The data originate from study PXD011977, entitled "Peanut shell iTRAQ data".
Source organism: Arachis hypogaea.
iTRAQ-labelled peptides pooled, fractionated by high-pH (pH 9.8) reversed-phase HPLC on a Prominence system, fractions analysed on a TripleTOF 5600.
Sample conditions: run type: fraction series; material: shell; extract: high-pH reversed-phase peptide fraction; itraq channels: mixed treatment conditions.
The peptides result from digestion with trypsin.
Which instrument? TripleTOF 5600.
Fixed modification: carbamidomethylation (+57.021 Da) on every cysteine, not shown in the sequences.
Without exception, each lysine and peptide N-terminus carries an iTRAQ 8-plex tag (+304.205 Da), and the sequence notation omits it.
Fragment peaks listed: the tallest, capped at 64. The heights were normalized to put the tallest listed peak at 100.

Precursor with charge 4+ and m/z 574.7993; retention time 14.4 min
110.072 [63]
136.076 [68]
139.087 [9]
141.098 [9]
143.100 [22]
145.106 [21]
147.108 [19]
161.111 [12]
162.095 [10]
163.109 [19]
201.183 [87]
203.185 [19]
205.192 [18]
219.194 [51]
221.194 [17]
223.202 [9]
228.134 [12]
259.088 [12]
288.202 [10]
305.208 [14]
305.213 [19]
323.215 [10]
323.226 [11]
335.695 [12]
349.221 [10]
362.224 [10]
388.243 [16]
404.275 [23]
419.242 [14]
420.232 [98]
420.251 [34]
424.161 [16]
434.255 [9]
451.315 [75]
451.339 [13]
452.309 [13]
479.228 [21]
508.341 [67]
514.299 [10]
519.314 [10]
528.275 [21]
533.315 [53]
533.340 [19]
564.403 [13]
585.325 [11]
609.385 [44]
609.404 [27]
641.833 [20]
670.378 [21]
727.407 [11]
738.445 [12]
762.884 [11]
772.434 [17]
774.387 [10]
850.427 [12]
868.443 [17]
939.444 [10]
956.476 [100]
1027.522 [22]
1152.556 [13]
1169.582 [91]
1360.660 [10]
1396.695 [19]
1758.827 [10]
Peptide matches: {"DIHGNDVNLNQYTGK": "confident"}
Mods: only the fixed ones; Precursor mass error: -16.9 ppm; Matched intensity: 55%; Cleavages seen: 13 of 14; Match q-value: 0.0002; Source protein: Glutathione peroxidase (Ahy_A03g010788, A0A445DNI0); Neutral mass: 2295.168 Da
Annotated peaks: 451.315 y1, 508.341 y2, 609.385 y3, 305.208 y3^2, 772.434 y4, 420.232 b1, 533.315 b2, 670.378 b3, 335.695 b3^2, 727.407 b4, 956.476 b6, 528.275 b7^2, 1169.582 b8, 641.833 b9^2, 1396.695 b10, 762.884 b11^2, 939.444 b6-NH3, 1152.556 b8-NH3, 228.134 int NL, 424.161 int HGND, 110.072 H immonium, 136.076 Y immonium, 305.213 cleaved tag